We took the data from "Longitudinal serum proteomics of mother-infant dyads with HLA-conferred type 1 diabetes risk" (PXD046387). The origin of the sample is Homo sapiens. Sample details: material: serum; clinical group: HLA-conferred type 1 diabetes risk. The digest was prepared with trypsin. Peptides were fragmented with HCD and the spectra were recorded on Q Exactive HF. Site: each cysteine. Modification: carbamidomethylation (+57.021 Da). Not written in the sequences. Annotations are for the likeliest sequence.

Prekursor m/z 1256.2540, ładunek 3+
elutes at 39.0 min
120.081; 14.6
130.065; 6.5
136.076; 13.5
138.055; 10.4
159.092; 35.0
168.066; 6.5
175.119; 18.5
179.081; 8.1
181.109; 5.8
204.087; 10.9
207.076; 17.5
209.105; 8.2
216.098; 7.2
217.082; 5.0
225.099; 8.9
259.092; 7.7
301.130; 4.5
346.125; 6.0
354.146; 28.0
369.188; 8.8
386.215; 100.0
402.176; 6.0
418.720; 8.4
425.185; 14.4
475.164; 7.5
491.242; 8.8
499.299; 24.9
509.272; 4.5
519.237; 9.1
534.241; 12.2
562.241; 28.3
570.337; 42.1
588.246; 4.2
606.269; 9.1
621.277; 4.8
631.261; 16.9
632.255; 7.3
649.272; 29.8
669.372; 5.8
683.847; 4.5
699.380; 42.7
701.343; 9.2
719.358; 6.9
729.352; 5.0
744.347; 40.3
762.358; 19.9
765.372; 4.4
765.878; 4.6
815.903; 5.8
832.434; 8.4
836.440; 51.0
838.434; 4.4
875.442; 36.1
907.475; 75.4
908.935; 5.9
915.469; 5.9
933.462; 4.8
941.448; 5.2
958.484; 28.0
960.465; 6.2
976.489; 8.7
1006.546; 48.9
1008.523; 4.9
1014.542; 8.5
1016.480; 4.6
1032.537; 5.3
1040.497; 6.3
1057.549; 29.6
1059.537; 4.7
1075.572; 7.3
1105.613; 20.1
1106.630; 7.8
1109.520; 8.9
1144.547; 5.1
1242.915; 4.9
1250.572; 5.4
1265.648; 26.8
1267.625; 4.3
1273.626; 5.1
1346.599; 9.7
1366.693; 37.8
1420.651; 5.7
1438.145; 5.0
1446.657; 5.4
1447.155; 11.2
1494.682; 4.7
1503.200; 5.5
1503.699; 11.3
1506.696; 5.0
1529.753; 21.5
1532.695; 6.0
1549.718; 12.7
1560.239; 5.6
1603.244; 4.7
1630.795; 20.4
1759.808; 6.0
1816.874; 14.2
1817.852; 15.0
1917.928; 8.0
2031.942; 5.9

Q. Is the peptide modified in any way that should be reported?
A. Yes, this peptide has carbamylation on the N-terminus.

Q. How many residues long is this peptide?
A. The peptide has 32 residues.

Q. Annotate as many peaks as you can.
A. 175.12 y1 +R; 386.22 y3 +PN; 499.30 y4 +L; 570.34 y5 +A; 699.38 y6 +E; 836.44 y7 +H; 418.72 y7^2; 907.48 y8 +A; 1006.55 y9 +V; 1105.61 y10 +V; 1265.65 y11 +C; 1366.69 y12 +T; 683.85 y12^2; 1529.75 y13 +Y; 765.37 y13^2; 1630.80 y14 +T; 815.90 y14^2; 1816.87 y16 +GE; 908.94 y16^2; 1917.93 y17 +T; 2031.94 y18 +N; 1016.48 y18^2; 1109.52 y19^2 +W; 1346.60 y23^2; 1446.66 y25^2 +TV; 1503.20 y26^2 +L; 1603.24 y28^2 +SI; 207.08 b1 +[+43.0058]-Y; 354.15 b2 +F; 425.19 b3 +A; 562.24 b4 +H; 649.27 b5 +S; 762.36 b6 +I; 875.44 b7 +L; 976.49 b8 +T; 1549.72 b13; 369.19 y3-NH3; 1438.15 y25-NH3^2; 1494.68 y26-NH3^2; 631.26 b5-H2O; 744.35 b6-H2O; 958.48 b8-H2O; 1057.55 b9-H2O; 1273.63 b11-H2O; 179.08 a1; 621.28 a5; 1250.57 parent-NH3^3; 181.11 internal AH-CO; 209.11 internal AH; 216.10 internal NT; 217.08 internal SE; 225.10 internal HS; 259.09 internal EE; 301.13 internal WN; 346.13 internal SEE; 402.18 internal WNT; 475.16 internal SEEE; 120.08 imm(F); 136.08 imm(Y); 159.09 imm(W); 765.88 y13^2 isotope; 1447.16 y25^2 isotope; 1503.70 y26^2 isotope

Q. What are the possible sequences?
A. [+43.0058]-YFAHSILTVSEEEWNTGETYTCVVAHEALPNR (prob. 0.90)

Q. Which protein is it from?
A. Immunoglobulin heavy constant mu (IGHM, P01871), residues 392 to 423.